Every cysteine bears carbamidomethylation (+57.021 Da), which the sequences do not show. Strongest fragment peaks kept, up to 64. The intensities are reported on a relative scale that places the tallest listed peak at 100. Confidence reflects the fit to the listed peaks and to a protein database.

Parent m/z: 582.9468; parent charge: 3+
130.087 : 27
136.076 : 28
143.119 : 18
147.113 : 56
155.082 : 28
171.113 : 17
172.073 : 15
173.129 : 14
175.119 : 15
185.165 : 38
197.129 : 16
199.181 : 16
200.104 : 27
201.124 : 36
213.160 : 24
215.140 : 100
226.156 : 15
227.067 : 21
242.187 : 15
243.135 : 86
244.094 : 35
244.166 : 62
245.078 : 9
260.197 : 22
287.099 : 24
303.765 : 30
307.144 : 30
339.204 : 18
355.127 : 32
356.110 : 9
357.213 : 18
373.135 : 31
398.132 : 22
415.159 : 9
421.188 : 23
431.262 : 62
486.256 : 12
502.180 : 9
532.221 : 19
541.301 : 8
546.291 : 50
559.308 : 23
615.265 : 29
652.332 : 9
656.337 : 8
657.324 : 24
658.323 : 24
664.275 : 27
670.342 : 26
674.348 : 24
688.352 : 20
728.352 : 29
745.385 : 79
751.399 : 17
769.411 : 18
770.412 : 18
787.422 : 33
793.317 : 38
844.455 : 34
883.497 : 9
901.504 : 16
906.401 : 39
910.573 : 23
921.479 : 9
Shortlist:
1) LEEDQIILEDQNCK 0.99
PTMs: only the fixed ones | Precursor error: +2.5 ppm | Share of listed intensity explained: 33% | Bond coverage: 9 of 13 | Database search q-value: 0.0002 | Species: Equus caballus
Peak labels:
mz,ion
130.087,y(1)-NH3
147.113,y(1)
215.140,a(2)
243.135,b(2)
307.144,y(2)
355.127,int. EDQ-H2O
373.135,int. EDQ
421.188,y(3)
502.180,int. EEDQ
532.221,y(4)-NH3
615.265,b(5)
664.275,y(5)
728.352,b(6)
793.317,y(6)
906.401,y(7)

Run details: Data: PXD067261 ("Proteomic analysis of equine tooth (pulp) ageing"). Source organism: Equus caballus. Experimental condition: material: dental pulp of cheek tooth; extract: guanidine hydrochloride extract. Proteolysis was carried out with trypsin. MS instrument: Q Exactive HF.